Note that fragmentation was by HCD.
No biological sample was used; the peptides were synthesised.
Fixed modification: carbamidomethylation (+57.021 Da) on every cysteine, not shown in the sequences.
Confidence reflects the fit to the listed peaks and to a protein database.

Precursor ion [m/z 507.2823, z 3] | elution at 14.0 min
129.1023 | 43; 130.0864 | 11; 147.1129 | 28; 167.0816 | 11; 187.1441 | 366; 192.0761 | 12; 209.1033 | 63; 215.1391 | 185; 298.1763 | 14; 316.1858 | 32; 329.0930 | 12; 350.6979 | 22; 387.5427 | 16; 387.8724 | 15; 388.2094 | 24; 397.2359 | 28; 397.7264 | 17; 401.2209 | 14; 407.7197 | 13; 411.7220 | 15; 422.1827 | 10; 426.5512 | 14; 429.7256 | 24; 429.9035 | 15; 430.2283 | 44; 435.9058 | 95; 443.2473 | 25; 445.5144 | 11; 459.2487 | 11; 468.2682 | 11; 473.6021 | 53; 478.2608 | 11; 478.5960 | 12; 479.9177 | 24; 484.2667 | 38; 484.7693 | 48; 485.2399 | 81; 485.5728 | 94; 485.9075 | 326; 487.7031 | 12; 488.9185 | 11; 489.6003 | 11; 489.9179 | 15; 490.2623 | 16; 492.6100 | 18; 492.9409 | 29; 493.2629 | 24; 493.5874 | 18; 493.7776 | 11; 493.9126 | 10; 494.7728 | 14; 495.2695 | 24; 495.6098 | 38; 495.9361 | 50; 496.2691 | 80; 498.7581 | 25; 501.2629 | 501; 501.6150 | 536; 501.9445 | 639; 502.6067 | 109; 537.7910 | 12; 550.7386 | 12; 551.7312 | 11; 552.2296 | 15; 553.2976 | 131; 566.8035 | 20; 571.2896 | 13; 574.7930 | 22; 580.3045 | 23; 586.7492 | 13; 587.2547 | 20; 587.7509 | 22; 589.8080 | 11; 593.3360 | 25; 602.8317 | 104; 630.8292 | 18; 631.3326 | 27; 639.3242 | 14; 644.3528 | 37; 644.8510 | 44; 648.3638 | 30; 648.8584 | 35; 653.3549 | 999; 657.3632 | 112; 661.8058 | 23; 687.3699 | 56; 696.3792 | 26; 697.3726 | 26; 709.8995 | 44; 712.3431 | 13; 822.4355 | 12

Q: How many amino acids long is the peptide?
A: The peptide has 13 residues.

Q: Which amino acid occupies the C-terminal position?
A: K (lysine).

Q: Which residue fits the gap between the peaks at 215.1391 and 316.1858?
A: The spacing comes out at 101.0467. That corresponds to threonine (T), residue mass 101.0477.

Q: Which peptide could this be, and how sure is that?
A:
1) TLTVHQRIHTGEK, 0.99

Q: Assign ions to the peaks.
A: y(11)++ at 653.3549, a(2) at 187.1441, b(2) at 215.1391, y(9)++ at 553.2976, y(10)++ at 602.8317, y(11)+++ at 435.9058, y(4)-NH3++ at 209.1033, b(12)++ at 687.3699, y(12)+++ at 473.6021, y(8)++ at 484.7693, y(11)-H2O++ iso1 at 644.8510, y(12)++ at 709.8995, y(1)-H2O at 129.1023, y(11)-H2O++ at 644.3528, b(3) at 316.1858, y(1) at 147.1129, b(3)-H2O at 298.1763, y(5) at 571.2896, y(1)-NH3 at 130.0864